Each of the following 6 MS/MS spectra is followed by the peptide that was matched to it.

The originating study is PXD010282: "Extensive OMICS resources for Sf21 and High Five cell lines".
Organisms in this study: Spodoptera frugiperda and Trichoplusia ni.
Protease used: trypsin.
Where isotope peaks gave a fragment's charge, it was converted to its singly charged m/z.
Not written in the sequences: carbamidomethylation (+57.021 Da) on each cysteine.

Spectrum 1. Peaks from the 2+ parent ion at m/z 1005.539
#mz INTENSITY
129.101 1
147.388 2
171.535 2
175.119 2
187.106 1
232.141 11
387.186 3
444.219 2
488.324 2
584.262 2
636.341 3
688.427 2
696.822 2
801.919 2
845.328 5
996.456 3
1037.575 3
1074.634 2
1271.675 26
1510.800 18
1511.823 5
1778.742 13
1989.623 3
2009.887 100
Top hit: ITGLDPAAPHFSDTVTLVR (confidence 0.90)
PTMs: none | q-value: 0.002 | Protein: Pancreatic lipase-related protein 2 (LOC113502490, A0A7E5WGP4) | Position in protein: 218-236 | Precursor neutral mass: 2009.063 Da
Peak assignments:
175.12,y1
387.19,int TGLD
488.32,y4
636.34,y11²⁺
688.43,y6
1037.58,y9
1271.68,y11
1510.80,y14

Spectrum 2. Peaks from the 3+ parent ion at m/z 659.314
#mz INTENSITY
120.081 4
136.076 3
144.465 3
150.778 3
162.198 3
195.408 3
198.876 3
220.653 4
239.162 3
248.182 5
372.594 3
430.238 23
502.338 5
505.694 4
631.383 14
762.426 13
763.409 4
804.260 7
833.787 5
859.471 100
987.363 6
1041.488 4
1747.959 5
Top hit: DSDNQDEISLPMELLTR (confidence 0.90)
PTMs: none | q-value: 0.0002 | Protein: Condensin complex subunit 1 (LOC113499036, A0A7E5W3F9) | Position in protein: 863-879 | Precursor neutral mass: 1974.920 Da
Peak assignments:
430.24,y7²⁺
502.34,y4
631.38,y5
762.43,y6
804.26,b7
859.47,y7
987.36,b9-NH3

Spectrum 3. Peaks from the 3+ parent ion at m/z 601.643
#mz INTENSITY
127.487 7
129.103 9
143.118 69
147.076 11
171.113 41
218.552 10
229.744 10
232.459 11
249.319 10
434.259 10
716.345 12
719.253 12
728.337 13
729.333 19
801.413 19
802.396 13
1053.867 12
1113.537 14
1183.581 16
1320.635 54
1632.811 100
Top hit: AVLAQHAEAALSEHNNK (confidence 0.90)
PTMs: none | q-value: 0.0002 | Protein: type I protein arginine methyltransferase (LOC113504193, A0A7E5WP84) | Position in protein: 342-358 | Precursor neutral mass: 1801.907 Da
Peak assignments:
129.10,y1-H2O
143.12,a2
171.11,b2
716.35,y13-NH3²⁺
728.34,y6
1183.58,y11
1320.64,y12
1632.81,y15

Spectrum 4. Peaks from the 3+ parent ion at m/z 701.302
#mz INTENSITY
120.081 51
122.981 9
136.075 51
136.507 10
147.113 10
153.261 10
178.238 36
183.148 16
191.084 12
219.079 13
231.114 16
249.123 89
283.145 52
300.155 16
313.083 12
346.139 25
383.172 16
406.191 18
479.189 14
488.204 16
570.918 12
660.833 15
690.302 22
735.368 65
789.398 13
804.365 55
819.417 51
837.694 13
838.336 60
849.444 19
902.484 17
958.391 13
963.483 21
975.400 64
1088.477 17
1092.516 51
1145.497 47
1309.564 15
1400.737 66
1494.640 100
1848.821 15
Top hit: EFSMLDAYGLHTSEDCAR (confidence 0.90)
PTMs: only the fixed ones | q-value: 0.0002 | Protein: proline--tRNA ligase (LOC113505636, A0A7E5WVQ3) | Position in protein: 162-179 | Precursor neutral mass: 2100.884 Da
Peak assignments:
120.08,imm. F
136.08,imm. Y
219.08,int SM
249.12,a2
300.16,int LDA
346.14,b3-H2O
406.19,y3
479.19,y8-H2O²⁺
488.20,y8²⁺
690.30,y12²⁺
804.37,y14²⁺
838.34,y7
958.39,y8-NH3
975.40,y8
1088.48,y9
1145.50,y10
1494.64,y13

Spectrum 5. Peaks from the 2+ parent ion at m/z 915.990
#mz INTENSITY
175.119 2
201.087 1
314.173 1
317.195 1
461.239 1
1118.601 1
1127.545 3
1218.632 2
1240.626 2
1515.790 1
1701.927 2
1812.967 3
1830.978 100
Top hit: EAIFIIGREEQVEAAR (confidence 0.90)
PTMs: none | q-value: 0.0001 | Precursor neutral mass: 1829.965 Da
Peak assignments:
175.12,y1
201.09,b2
314.17,b3
317.20,y3
461.24,b4
1127.55,y10-NH3
1240.63,y11-NH3
1701.93,y15
1830.98,precursor

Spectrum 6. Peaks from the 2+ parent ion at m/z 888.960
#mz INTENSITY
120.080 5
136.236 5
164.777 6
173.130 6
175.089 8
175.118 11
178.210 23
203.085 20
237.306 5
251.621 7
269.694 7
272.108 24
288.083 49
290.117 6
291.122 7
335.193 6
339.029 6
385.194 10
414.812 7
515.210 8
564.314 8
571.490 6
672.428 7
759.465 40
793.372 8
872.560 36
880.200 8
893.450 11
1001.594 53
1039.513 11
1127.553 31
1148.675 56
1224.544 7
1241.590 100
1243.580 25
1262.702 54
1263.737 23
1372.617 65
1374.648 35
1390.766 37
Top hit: DGDVQNFELSGLLTLR (confidence 0.99)
PTMs: none | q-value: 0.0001 | Precursor neutral mass: 1775.905 Da
Peak assignments:
120.08,imm. F
175.12,y1
288.08,b3
515.21,b5
672.43,y6
759.47,y7
872.56,y8
1001.59,y9
1148.68,y10
1262.70,y11
1390.77,y12